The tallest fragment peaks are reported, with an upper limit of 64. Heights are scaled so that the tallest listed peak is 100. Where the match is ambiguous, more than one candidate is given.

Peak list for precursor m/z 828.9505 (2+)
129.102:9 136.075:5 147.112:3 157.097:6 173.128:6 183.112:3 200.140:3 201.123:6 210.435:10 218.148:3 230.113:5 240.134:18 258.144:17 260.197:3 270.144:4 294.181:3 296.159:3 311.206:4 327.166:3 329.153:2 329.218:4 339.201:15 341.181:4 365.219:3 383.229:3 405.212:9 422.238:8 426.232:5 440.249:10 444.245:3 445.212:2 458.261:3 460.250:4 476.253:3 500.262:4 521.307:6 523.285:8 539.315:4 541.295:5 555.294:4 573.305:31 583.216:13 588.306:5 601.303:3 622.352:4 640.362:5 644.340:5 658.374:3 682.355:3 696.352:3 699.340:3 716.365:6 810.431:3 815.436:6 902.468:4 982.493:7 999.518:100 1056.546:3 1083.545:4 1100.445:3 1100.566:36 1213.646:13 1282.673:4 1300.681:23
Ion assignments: 147.112 y1; 218.148 y2; 460.250 y4; 588.306 y5; 716.365 y6; 815.436 y7; 902.468 y8; 999.518 y9; 500.262 y9^2+; 1100.566 y10; 1213.646 y11; 1300.681 y12; 157.097 b2; 258.144 b3; 444.245 b5; 658.374 b7; 200.140 y2-H2O; 201.123 y2-NH3; 699.340 y6-NH3; 982.493 y9-NH3; 1083.545 y10-NH3; 1282.673 y12-H2O; 240.134 b3-H2O; 339.201 b4-H2O; 426.232 b5-H2O; 539.315 b6-H2O; 640.362 b7-H2O; 129.102 a2
Candidate: GVTVSLTPSVQQNQAK (confidence 99%)
Elemental formula: C70H121N21O25 | Calculated monoisotopic mass: 1655.8842 Da | Precursor mass error: +1.3 ppm | Source protein: Nodal modulator 3-like (LOC116303117, A0A6P8INP4) | Residues: 517-532 | Residues the ladder does not order: G1-V2, N13-Q14

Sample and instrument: This one is from Actinia fragacea. The enzyme used for digestion was trypsin. The measurements were made on Q Exactive HF.